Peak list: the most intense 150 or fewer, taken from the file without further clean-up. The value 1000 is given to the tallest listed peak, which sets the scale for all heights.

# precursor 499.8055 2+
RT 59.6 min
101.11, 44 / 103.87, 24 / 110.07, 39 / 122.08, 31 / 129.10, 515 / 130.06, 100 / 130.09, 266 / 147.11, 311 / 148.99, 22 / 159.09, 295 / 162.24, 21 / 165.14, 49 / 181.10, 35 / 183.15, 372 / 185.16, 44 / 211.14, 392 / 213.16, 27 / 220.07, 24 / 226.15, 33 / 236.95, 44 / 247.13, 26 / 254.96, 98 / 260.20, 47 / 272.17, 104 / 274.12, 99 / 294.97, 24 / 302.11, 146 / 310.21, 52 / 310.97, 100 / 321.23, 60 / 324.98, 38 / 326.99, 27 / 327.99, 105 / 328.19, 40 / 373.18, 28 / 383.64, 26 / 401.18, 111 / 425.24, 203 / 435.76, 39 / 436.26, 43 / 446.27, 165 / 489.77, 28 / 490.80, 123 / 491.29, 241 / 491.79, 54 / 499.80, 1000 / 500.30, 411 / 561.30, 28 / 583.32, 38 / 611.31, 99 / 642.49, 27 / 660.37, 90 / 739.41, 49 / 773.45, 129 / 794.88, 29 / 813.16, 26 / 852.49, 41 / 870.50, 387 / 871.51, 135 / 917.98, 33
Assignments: y1 (147.11), y2 (260.20), y3 (446.27), y4 (561.30), y5 (660.37), y6 (773.45), y7 (870.50), y7++ (435.76), b2 (226.15), b6 (739.41), b7 (852.49), y1-H2O (129.10), y1-NH3 (130.09), b3-H2O (321.23), b4-NH3++ (211.14), a1 (101.11), precursor-H2O++ (490.80), precursor-NH3++ (491.29), precursor++ (499.80), int(LV-CO) (185.16), int(LV) (213.16), int(DW-CO) (274.12), int(DW) (302.11), int(PLV) (310.21), int(LVD) (328.19), int(VDW) (401.18), int(PLVD) (425.24), int(PLVDW) (611.31), imm. W (159.09), y7++ M+1 (436.26), precursor-NH3++ M+1 (491.79), precursor++ M+1 (500.30), y7 M+1 (871.51)
Proposed peptide: KPLVDWIK
Confidence: 0.99
Chemical formula: C49H79N11O11; Calculated mass: 997.5961 Da; Error: +0.4 ppm; Explained intensity: 79%; Bond coverage: 7 of 7; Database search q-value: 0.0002; Observed mass: 997.596 Da; Order not fixed by the main ion series: none

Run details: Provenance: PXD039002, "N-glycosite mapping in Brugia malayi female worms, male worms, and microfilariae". In terms of species, the sample is from Brugia malayi. Experimental condition: material: whole worms; time: adult female; treatment: PNGase F deglycosylation in 18O water; extract: total tryptic peptides (no enrichment). Peptides were produced with trypsin as the protease. MS instrument: Q Exactive | fragmentation: HCD.